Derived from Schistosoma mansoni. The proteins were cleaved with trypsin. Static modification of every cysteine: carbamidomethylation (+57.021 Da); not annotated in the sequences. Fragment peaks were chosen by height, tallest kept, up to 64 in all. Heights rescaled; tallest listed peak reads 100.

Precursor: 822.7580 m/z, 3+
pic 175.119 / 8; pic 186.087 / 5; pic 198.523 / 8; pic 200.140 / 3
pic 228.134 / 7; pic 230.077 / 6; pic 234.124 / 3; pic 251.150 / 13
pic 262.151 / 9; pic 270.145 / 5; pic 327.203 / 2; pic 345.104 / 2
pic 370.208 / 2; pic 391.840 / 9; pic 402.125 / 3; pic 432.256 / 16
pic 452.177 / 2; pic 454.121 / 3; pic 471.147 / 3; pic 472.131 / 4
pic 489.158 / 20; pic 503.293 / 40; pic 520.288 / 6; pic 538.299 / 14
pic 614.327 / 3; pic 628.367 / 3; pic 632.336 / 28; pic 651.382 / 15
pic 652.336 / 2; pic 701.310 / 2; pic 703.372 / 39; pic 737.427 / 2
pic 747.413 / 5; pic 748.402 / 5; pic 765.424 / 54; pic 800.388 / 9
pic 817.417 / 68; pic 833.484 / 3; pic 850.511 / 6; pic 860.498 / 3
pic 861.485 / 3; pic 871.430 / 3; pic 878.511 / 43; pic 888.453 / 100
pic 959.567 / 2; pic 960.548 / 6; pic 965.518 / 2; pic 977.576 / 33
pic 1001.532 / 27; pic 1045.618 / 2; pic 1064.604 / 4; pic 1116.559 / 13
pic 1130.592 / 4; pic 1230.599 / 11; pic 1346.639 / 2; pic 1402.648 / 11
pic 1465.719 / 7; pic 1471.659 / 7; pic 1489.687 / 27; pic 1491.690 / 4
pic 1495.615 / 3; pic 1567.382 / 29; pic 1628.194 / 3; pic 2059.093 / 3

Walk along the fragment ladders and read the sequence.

The precursor sits at m/z 822.7580 with charge 3+, so the neutral mass is 2465.252 Da.

y-ion ladder, read starting at the C-terminus, from H2O plus a proton (19.018):
y1 175.119: +156.101 = R
y2 262.151: +87.032 = S
y4 432.256: +170.105 = perhaps A + V, or G + L/I (order unknown)
y5 503.293: +71.037 = A
y6 632.336: +129.043 = E
y7 703.372: +71.036 = A
y8 817.417: +114.045 = N
y9 888.453: +71.036 = A
y10 1001.532: +113.079 = L/I
y11 1116.559: +115.027 = D
y12 1230.599: +114.040 = N
y14 1402.648: +172.049 = perhaps D + G (order unknown)
y15 1489.687: +87.039 = S
Intact peptide (MH+) less the final y ion: 976.57 = a gap, left open

b series, read from the N-terminus, starting from a proton (1.007):
b2 251.150: +250.143 = perhaps H + L/I (order unknown)
b? 538.299: +287.149 = perhaps M + R (order unknown)
b? 651.382: +113.083 = L/I
b? 765.424: +114.042 = N
b? 878.511: +113.087 = L/I
b? 977.576: +99.065 = V
b? 1064.604: +87.028 = S
b? 1465.719: +401.115 = a gap, left open

Sequence with mass gaps: [250.143 Da][287.149 Da]LNLVS[172.049 Da]NDLANAEA[170.105 Da]SR. I and L are not distinguished.

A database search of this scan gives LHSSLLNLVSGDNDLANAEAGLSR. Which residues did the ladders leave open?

LH weighs 250.143, for the gap of 250.143.
SSL weighs 287.148, for the gap of 287.149.
GD weighs 172.048, for the gap of 172.049.
GL weighs 170.106, for the gap of 170.105.
The whole peptide comes to 2465.251 Da, against 2465.252 measured.

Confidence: very strong
Marked peaks:
| m/z | ion |
|---|---|
| 175.119 | y1 +R |
| 262.151 | y2 +S |
| 432.256 | y4 +GL |
| 503.293 | y5 +A |
| 632.336 | y6 +E |
| 703.372 | y7 +A |
| 817.417 | y8 +N |
| 888.453 | y9 +A |
| 1001.532 | y10 +L |
| 1116.559 | y11 +D |
| 1230.599 | y12 +N |
| 1402.648 | y14 +GD |
| 1489.687 | y15 +S |
| 251.150 | b2 +LH |
| 538.299 | b5 +SSL |
| 651.382 | b6 +L |
| 765.424 | b7 +N |
| 878.511 | b8 +L |
| 977.576 | b9 +V |
| 1064.604 | b10 +S |
| 1465.719 | b14 |
| 614.327 | y6-H2O |
| 800.388 | y8-NH3 |
| 871.430 | y9-NH3 |
| 520.288 | b5-H2O |
| 747.413 | b7-H2O |
| 748.402 | b7-NH3 |
| 860.498 | b8-H2O |
| 861.485 | b8-NH3 |
| 959.567 | b9-H2O |
| 960.548 | b9-NH3 |
| 737.427 | a7 |
| 850.511 | a8 |
| 186.087 | int AN |
| 200.140 | int LN-CO |
| 228.134 | int LN |
| 230.077 | int DN |
| 327.203 | int NLV |
| 345.104 | int DND |
| 370.208 | int LANA |
| 402.125 | int GDND |